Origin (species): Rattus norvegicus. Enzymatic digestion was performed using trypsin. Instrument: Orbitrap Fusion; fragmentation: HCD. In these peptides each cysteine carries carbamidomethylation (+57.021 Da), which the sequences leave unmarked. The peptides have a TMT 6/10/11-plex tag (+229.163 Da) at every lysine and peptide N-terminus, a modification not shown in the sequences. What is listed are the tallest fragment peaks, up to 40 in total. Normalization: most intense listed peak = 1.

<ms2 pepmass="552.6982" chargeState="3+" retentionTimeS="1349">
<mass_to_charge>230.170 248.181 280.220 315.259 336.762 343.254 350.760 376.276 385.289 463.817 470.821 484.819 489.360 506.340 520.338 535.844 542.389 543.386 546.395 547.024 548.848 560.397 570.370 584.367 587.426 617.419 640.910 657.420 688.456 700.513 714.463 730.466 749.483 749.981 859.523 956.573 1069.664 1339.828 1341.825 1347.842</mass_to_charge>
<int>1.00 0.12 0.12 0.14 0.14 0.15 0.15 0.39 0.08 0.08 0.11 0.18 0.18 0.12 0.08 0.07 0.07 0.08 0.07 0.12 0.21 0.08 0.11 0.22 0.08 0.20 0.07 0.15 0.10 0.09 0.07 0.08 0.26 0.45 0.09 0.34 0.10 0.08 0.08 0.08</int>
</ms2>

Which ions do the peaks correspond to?
cleaved tag at 230.170, a1 at 315.259, b1 at 343.254, b2++ at 350.760, y1 at 376.276, b5++ at 484.819, y2 at 489.360, b6++ at 520.338, y3-H2O at 542.389, precursor-NH3+++ at 547.024, b7++ at 548.848, y3 at 560.397, b8++ at 584.367, y4 at 617.419, b9++ at 640.910, y9++ at 657.420, y5 at 688.456, b2 at 700.513, y7 at 859.523, y8 at 956.573

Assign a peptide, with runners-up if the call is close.
IKPGNAGAIK [99%]

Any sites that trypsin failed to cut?
The peptide contains none.

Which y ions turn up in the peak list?
y1, y2, y3, y4, y5, y7, y8 and y9.

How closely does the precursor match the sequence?
A theoretical m/z of 552.6974 puts the error at +1.5 ppm.

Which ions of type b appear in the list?
b1, b2, b5, b6, b7, b8 and b9.